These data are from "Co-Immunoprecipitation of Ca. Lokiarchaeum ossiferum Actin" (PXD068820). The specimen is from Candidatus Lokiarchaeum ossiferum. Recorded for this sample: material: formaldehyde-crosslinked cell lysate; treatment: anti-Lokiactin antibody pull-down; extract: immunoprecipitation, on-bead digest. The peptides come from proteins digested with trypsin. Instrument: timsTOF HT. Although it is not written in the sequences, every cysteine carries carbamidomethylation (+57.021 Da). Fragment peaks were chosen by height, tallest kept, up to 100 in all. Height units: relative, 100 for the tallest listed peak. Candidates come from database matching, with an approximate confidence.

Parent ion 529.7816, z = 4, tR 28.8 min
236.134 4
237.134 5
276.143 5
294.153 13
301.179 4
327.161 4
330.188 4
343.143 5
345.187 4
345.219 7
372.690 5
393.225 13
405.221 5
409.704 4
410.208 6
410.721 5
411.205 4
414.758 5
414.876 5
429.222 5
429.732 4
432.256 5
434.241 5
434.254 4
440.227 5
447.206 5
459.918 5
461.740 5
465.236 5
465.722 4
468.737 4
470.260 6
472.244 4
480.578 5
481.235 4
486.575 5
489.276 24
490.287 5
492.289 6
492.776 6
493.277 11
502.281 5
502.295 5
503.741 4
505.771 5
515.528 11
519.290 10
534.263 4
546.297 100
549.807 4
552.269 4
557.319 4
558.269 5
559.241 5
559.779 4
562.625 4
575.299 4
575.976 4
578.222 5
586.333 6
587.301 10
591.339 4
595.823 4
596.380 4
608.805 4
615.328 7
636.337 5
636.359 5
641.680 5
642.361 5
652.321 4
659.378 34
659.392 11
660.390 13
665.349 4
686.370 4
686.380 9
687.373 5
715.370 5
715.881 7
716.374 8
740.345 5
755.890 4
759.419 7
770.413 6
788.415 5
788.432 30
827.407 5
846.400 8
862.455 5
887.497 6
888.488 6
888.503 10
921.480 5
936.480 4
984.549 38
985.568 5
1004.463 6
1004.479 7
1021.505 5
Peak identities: {"345.22": "y3", "432.26": "y4", "489.28": "y5", "546.30": "y6", "659.38": "y7", "788.43": "y8", "887.50": "y9", "984.55": "y10", "492.78": "y10++", "715.88": "y14++", "862.46": "y17++", "575.30": "y17+++", "515.53": "y20++++", "294.15": "b3", "393.23": "b4", "587.30": "b6", "686.37": "b7", "846.40": "b8", "1004.48": "b10", "486.58": "b14+++", "472.24": "y5-NH3", "236.13": "y5-H2O++", "642.36": "y7-NH3", "770.41": "y8-H2O", "276.14": "b3-H2O", "558.27": "b11-NH3++", "237.13": "int(HV)"}
Best match: GHVVHGVCTGKPVEIGGSLGR [0.99]
PTMs: only the fixed ones; Formula: C90H150N30O27S; Monoisotopic mass: 2115.1007 Da; Share of listed intensity explained: 49%; Bond coverage: 15 of 20; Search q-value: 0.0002; Protein's organism: Candidatus Lokiarchaeum; Observed mass: 2115.097 Da; Residues the ladder does not order: H2-V3, H5-G6, T9-G10, L19-R21